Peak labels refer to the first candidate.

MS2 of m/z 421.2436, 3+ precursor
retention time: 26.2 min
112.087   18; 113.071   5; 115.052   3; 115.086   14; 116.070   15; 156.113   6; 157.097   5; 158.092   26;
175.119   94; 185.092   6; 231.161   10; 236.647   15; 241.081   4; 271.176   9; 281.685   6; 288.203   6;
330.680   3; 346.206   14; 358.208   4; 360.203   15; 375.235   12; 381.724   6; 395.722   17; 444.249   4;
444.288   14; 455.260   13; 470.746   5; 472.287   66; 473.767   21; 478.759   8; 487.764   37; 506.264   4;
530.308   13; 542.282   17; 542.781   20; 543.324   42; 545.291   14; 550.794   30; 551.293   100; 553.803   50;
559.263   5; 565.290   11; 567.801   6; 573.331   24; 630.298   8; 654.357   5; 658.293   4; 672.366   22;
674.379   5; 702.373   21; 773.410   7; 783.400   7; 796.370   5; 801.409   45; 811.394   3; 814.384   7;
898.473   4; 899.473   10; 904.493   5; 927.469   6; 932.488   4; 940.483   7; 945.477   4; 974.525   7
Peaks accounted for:
y1 175.12
y2 288.20
y3 375.24
y4 472.29
y4++ 236.65
y5 543.32
y6 672.37
y7 801.41
b1++ 231.16
b3++ 360.20
b4++ 395.72
b5++ 444.25
b6 974.53
b6++ 487.76
y1-NH3 158.09
y2-NH3 271.18
y3-NH3 358.21
y4-NH3 455.26
y6-H2O 654.36
y7-H2O 783.40
b2-NH3 573.33
b3-NH3 702.37
b4-NH3 773.41
b6-H2O++ 478.76
PS-CO internal 157.10
PS internal 185.09
imm(R-NH3) 112.09
Call: (+304.21)-REEAPSLR (confidence 99%)
PTMs: a TMTpro tag on the N-terminus; Monoisotopic mass: 1260.7111 Da; Precursor error: -1.7 ppm; Explained intensity: 54%; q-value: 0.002; Taxon: Homo sapiens; Precursor neutral mass: 1260.709 Da; Stretches of unproven order: none

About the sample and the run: The specimen is from Homo sapiens. Proteolytic enzyme: trypsin. Spectra from Orbitrap Exploris 480, fragmentation method HCD.